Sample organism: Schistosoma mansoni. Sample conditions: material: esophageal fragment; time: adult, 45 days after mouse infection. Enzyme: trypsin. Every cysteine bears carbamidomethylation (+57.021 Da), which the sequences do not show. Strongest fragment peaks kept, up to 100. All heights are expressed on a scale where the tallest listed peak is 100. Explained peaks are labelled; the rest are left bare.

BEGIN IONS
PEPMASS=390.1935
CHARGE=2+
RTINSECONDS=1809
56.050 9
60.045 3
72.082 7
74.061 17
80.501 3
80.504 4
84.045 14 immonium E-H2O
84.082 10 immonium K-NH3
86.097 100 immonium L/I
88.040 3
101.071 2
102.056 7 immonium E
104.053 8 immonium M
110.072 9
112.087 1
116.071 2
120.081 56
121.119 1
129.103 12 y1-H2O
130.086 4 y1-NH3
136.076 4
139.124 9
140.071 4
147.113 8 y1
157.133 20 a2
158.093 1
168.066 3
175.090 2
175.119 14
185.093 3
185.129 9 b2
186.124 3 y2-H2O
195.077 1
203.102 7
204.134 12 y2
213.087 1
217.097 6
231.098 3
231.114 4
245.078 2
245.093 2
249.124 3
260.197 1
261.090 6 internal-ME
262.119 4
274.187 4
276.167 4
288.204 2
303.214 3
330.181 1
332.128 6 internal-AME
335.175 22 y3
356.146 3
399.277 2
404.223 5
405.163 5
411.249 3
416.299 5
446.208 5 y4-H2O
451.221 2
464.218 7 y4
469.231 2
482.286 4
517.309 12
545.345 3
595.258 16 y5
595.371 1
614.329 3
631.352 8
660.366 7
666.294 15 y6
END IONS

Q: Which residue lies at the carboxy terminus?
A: That is lysine (K).

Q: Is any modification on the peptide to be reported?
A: No, none.

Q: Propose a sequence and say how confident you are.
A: LAMEMGK (confident)